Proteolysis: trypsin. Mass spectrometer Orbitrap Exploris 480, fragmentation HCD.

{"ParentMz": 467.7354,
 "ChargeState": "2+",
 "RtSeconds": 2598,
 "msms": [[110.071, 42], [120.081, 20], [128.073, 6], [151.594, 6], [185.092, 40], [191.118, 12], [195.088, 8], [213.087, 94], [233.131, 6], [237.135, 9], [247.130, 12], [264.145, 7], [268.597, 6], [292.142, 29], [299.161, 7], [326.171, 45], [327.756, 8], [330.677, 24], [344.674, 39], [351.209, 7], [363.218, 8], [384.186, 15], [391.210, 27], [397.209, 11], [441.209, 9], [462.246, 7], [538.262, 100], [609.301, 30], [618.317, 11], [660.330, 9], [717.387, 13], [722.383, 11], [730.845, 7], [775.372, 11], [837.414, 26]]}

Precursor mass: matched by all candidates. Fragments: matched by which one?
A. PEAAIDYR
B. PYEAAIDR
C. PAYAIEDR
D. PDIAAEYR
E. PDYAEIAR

D: PDIAAEYR.

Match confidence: 0.95
Annotation:
538.262 → y4
213.087 → b2
326.171 → b3
185.092 → a2
609.301 → y5
837.414 → y7
397.209 → b4
722.383 → y6